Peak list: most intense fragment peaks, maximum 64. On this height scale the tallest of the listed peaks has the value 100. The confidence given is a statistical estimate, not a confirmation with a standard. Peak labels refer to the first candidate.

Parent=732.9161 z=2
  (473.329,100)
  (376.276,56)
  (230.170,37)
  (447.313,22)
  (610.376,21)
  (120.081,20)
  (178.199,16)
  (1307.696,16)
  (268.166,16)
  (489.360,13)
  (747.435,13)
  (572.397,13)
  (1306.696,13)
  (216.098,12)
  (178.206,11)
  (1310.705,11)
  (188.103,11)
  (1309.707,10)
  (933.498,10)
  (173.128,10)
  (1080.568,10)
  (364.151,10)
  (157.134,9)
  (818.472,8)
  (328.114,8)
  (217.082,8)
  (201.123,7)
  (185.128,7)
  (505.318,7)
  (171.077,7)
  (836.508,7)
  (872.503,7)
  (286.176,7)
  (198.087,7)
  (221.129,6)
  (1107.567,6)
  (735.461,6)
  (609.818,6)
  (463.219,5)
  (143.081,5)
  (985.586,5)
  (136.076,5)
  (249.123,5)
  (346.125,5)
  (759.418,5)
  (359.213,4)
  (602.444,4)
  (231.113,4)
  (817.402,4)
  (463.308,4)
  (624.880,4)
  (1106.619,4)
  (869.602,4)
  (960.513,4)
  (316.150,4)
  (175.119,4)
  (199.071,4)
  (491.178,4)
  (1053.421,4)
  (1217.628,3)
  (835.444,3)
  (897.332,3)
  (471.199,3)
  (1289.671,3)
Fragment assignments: y1 +K[TMT6plex] = 376.276, y2 +E = 505.318, y8++ = 624.880, b2 +SE = 217.082, b3 +F = 364.151, b4 +V = 463.219, b8 = 960.513, y4-NH3 = 759.418, y5-NH3 = 872.503, y6-NH3 = 985.586, b2-H2O = 199.071, imm. F = 120.081, intact tag = 230.170
Best candidate: SEFVILRDEK[TMT6plex]
Assignment confidence: secure
Also possible: n/a
Modified residues: a TMT 6/10/11-plex tag on K10; Molecular formula: C63[13C]4H110N15[15N]O20; Theoretical neutral mass: 1463.8187 Da; Mass error: -0.7 ppm; Intensity explained: 25%; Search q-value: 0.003; Taxon: Mus musculus; Order taken from the database: S1-E2, I5-D8

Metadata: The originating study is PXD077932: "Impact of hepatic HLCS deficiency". Source species: Mus musculus. Sample details: run type: fraction series; material: liver; genotype: Hlcs floxed; time: 24 h fasted; tmt mix: eGFP-injected control and iCre-injected Hlcs liver knockout; fraction: 19. Digestion enzyme: trypsin. Acquired on Orbitrap Fusion Lumos with HCD.